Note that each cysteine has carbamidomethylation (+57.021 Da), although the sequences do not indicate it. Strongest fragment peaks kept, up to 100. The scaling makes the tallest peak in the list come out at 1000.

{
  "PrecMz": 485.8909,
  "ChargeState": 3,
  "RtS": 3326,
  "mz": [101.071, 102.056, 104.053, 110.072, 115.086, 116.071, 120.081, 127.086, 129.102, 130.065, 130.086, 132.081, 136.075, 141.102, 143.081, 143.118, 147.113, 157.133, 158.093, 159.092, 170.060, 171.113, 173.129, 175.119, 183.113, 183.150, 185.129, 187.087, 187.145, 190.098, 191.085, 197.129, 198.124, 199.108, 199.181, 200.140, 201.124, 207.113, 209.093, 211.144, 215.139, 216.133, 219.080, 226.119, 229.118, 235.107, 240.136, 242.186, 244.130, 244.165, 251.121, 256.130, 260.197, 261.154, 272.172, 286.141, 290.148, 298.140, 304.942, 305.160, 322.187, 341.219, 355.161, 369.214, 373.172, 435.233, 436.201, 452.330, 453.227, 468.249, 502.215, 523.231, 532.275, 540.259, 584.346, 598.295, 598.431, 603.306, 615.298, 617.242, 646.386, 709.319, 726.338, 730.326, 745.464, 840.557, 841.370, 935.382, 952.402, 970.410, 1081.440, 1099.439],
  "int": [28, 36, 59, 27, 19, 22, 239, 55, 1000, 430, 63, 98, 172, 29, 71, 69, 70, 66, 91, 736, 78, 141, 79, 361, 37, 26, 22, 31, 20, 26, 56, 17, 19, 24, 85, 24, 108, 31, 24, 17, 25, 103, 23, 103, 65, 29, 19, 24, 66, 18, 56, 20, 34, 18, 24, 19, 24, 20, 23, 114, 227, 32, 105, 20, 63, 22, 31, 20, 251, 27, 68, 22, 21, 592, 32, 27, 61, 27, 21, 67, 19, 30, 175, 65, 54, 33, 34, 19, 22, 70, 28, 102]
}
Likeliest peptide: LDKEEDWSMFR
P(correct): 0.99
Formula: C64H94N16O21S; Monoisotopic mass: 1454.6500 Da; Share of listed intensity explained: 50%; Bond coverage: 8 of 10; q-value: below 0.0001; Taxon: Dreissena polymorpha; Neutral mass: 1454.651 Da; Order taken from the database: L1-D2, K3-E4
Matched peaks:
175.119  y1+ +R
322.187  y2+ +F
453.227  y3+ +M
540.259  y4+ +S
726.338  y5+ +W
841.370  y6+ +D
970.410  y7+ +E
229.118  b2+ +LD
615.298  b5+ +KEE
730.326  b6+ +D
158.093  y1-NH3+
305.160  y2-NH3+
436.201  y3-NH3+
523.231  y4-NH3+
709.319  y5-NH3+
355.161  y5-NH3++
952.402  y7-H2O+
1081.440  y8-H2O+
468.249  b4-H2O+
201.124  a2+
191.085  internal-SM-CO
216.133  internal-DK-CO
219.080  internal-SM
244.130  internal-DK
373.172  internal-DKE
502.215  internal-DKEE
102.056  imm(E)
104.053  imm(M)
120.081  imm(F)
159.092  imm(W)

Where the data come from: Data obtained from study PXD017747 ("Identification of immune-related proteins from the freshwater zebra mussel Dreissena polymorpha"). This sample is of Dreissena polymorpha origin. Digestion of the proteins employed trypsin. The mass spectrometer used for acquisition was Q Exactive HF.